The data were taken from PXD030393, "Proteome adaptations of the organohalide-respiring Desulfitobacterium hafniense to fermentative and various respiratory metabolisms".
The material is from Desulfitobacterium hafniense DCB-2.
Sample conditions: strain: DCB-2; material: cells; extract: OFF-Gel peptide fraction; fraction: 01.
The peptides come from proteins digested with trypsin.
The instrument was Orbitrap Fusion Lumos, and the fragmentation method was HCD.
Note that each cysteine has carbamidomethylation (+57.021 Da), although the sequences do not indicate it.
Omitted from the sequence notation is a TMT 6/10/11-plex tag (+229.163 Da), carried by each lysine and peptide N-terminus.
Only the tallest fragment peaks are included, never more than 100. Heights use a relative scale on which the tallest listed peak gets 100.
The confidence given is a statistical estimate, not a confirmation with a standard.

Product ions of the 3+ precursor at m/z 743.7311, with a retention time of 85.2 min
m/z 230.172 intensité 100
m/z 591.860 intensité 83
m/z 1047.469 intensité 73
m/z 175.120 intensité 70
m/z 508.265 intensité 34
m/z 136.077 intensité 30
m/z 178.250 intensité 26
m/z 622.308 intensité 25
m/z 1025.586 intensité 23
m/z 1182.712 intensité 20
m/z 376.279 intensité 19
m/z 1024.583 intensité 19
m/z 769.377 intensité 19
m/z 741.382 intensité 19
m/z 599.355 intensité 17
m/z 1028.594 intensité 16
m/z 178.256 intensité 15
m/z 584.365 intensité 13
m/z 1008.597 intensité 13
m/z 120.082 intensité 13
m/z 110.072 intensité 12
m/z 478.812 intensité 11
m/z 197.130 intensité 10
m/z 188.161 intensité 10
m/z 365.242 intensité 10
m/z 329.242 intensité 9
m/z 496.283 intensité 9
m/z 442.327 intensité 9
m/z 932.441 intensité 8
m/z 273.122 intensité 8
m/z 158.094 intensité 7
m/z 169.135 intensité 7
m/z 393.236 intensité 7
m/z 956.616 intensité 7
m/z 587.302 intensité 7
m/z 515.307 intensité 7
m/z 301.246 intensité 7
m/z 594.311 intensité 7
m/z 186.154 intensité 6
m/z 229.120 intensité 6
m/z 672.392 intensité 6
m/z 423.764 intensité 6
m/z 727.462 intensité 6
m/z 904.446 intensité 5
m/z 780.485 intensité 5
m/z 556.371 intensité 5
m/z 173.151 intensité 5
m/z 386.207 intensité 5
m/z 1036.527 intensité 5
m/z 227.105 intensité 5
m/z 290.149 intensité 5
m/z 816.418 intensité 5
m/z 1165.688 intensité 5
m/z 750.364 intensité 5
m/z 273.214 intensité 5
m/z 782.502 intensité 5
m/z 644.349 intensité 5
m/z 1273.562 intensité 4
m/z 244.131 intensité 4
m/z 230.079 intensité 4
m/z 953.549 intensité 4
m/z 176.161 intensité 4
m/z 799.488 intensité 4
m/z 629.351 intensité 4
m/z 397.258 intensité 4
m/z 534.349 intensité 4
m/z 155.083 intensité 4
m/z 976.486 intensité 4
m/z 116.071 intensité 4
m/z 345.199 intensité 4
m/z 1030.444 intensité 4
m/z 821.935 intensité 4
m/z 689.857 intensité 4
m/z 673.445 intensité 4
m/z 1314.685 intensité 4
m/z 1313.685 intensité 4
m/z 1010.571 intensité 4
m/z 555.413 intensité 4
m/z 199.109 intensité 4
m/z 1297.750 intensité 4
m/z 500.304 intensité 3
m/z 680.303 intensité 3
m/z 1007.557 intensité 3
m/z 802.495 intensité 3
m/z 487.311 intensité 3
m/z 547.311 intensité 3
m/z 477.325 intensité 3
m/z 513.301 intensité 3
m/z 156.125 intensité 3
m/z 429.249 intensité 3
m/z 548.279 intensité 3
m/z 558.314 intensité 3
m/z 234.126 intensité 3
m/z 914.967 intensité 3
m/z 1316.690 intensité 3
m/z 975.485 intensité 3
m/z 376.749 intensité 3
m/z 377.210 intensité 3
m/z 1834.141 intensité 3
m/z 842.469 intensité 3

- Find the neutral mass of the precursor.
  Evaluating 3 × (m/z − 1.00728) gives 2228.171 Da.

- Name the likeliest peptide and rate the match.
  YDNFYDPEKPVIDR
Match confidence: near certain

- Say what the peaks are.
  175.12 is y(1) +R | 290.15 is y(2) +D | 599.36 is y(5) +PVI | 956.62 is y(6) +K | 478.81 is y(6) 2+ | 1182.71 is y(8) +PE | 591.86 is y(8) 2+ | 1297.75 is y(9) +D | 393.24 is b(1) +Y | 508.27 is b(2) +D | 622.31 is b(3) +N | 769.38 is b(4) +F | 932.44 is b(5) +Y | 1047.47 is b(6) +D | 1273.56 is b(8) +PE | 158.09 is y(1)-NH3 | 273.12 is y(2)-NH3 | 386.21 is y(3)-NH3 | 1165.69 is y(8)-NH3 | 1030.44 is b(6)-NH3 | 365.24 is a(1) | 594.31 is a(3) | 741.38 is a(4) | 904.45 is a(5) | 169.14 is int. PV-CO | 197.13 is int. PV | 199.11 is int. PE-CO | 227.11 is int. PE | 229.12 is int. ID | 230.08 is int. DN | 487.31 is int. EK | 584.37 is int. PEK | 780.49 is int. PEKPV | 120.08 is immonium F | 136.08 is immonium Y | 230.17 is cleaved tag

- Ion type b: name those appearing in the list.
  b1, b2, b3, b4, b5, b6 and b8.

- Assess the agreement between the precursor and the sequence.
  From the calculated m/z, 743.7246, an error of +8.8 ppm follows.

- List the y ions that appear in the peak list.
  y1, y2, y5, y6, y8 and y9.